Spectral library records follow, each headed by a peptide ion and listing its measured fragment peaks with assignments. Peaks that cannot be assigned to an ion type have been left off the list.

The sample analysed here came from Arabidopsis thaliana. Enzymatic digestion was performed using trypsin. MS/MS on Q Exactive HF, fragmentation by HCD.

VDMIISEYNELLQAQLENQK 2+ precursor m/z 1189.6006
104.053,34% [imm M]
215.104,12% [b2]
258.144,9% [y2-17]
275.169,10% [y2]
330.167,13% [int ISE]
346.142,100% [b3]
360.159,41% [int DMI]
389.214,53% [y3]
431.233,57% [a4]
443.252,15% [int IISE]
459.226,78% [b4]
473.242,16% [int DMII]
518.255,57% [y4]
572.311,35% [b5]
631.341,61% [y5]
742.388,11% [y6-17]
759.404,17% [y6]
830.439,61% [y7]
941.478,14% [y8-17]
958.490,65% [y8]
1071.581,64% [y9]
1184.659,35% [y10]
1427.723,36% [y12]
1590.811,18% [y13]
1806.886,50% [y15]
1919.982,12% [y16]
Certainty: 99%

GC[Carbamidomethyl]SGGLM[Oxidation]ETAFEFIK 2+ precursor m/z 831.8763
102.055,13% [imm E]
120.081,100% [imm F]
129.102,59% [y1-18]
130.086,27% [y1-17]
147.113,69% [y1]
218.059,51% [b2]
260.197,27% [y2]
407.264,45% [y3]
536.307,23% [y4]
683.380,13% [y5]
754.410,31% [y6]
855.455,42% [y7]
984.505,49% [y8]
1067.538,29% [y9-64]
1131.547,57% [y9]
1301.626,15% [y11]
1358.676,27% [y12]
1445.694,14% [y13]
Certainty: 99%